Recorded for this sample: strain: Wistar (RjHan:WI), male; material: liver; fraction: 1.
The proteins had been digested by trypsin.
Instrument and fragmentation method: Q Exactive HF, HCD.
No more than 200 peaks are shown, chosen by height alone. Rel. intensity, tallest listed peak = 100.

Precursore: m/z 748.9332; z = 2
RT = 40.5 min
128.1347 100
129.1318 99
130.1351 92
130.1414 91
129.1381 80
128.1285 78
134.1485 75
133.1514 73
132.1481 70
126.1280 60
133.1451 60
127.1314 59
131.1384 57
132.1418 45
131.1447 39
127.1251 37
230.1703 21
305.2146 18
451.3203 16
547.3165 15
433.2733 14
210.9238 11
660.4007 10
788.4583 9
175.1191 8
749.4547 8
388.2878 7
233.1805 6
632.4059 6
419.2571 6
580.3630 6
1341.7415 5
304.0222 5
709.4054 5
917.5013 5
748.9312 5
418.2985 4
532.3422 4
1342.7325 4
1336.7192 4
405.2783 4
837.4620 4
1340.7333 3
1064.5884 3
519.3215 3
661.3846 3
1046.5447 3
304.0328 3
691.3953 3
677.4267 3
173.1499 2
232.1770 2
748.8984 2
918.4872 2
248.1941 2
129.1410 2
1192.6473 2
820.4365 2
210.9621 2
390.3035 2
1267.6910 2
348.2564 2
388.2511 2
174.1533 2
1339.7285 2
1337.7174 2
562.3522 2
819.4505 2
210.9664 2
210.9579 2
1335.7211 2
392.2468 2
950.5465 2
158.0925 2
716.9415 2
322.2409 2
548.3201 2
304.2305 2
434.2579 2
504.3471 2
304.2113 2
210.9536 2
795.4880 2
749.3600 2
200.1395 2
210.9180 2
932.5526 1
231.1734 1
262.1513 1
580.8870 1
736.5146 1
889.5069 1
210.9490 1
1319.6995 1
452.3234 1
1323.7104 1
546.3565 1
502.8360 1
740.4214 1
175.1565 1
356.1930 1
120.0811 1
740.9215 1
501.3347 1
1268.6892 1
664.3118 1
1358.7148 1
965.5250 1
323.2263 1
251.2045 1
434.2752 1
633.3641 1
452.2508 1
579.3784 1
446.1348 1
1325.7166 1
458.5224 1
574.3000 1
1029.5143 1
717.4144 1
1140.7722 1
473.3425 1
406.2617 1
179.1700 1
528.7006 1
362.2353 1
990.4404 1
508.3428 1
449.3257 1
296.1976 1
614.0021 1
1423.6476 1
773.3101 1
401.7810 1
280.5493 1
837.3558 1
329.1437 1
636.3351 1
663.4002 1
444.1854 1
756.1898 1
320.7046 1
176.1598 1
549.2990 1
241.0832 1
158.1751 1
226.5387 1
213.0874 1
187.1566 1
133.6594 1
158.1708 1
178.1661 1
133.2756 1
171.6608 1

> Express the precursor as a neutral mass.
By the relation M = (m/z − 1.00728) × 2, M is 1495.852 Da.

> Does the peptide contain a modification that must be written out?
Yes. Modification(s): a TMTpro tag on the N-terminus and a TMTpro tag on K7.

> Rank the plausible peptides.
[TMTpro]-QNLQEEK[TMTpro] (confidence 99%)

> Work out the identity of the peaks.
126.13 tag reporter; 127.13 tag reporter; 127.13 tag reporter; 128.13 tag reporter; 128.13 tag reporter; 129.13 tag reporter; 129.14 tag reporter; 129.14 tag reporter; 130.14 tag reporter; 130.14 tag reporter; 131.14 tag reporter; 131.14 tag reporter; 132.14 tag reporter; 132.15 tag reporter; 133.15 tag reporter; 133.15 tag reporter; 134.15 tag reporter; 305.21 intact tag; 356.19 internal-NLQ; 405.28 a1; 433.27 b1; 434.28 b1 iso1; 451.32 y1; 452.32 y1 iso1; 519.32 a2; 547.32 b2; 548.32 b2 iso1; 562.35 y2-H2O; 580.36 y2; 632.41 a3; 660.40 b3; 691.40 y3-H2O; 709.41 y3; 740.42 precursor-NH3++; 740.92 precursor-NH3++ iso1; 748.93 precursor++; 788.46 b4; 819.45 y4-H2O; 820.44 y4-NH3; 837.46 y4; 889.51 a5; 917.50 b5; 950.55 y5; 1029.51 b6-NH3; 1046.54 b6; 1064.59 y6